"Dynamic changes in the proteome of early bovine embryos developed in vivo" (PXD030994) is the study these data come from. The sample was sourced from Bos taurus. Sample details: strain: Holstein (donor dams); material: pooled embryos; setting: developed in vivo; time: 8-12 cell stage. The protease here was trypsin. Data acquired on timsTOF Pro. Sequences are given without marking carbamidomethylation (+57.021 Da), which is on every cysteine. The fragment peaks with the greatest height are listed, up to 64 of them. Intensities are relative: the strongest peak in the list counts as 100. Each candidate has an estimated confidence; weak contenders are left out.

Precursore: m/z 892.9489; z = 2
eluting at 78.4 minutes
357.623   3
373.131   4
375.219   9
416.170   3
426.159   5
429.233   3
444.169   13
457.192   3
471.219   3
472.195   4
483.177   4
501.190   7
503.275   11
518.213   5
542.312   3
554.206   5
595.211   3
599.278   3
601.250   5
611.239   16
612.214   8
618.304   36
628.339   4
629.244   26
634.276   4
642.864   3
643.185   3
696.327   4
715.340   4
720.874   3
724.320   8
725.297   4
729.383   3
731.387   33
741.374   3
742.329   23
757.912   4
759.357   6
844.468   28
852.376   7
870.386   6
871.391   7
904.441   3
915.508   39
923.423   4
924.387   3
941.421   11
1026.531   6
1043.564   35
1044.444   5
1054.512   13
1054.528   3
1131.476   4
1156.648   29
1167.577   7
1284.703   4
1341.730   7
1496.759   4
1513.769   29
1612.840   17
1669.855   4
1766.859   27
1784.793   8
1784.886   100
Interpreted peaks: 375.219 = y3 +EVK; 503.275 = y4 +Q; 618.304 = y5 +D; 731.387 = y6 +I; 844.468 = y7 +L; 915.508 = y8 +A; 1043.564 = y9 +Q; 1156.648 = y10 +L; 1284.703 = y11 +Q; 1341.730 = y12 +G; 1513.769 = y14 +GD; 1612.840 = y15 +V; 1669.855 = y16 +G; 444.169 = b5; 501.190 = b6 +G; 629.244 = b7 +Q; 742.329 = b8 +L; 870.386 = b9 +Q; 941.421 = b10 +A; 1054.512 = b11 +L; 1026.531 = y9-17; 426.159 = b5-18; 483.177 = b6-18; 611.239 = b7-18; 612.214 = b7-17; 724.320 = b8-18; 725.297 = b8-17; 852.376 = b9-18; 416.170 = a5; 601.250 = a7; 1784.886 = parent; 373.131 = DQE internal
Sequence: DGVGDGQLQALIDQEVK (prob. 0.99)
Modified residues: none
Molecular formula: C75H125N21O29
Calculated monoisotopic mass: 1783.8952 Da
Mass error: -6.7 ppm
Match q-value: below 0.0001
From protein: PIWIL3 (PIWIL3, E1B838)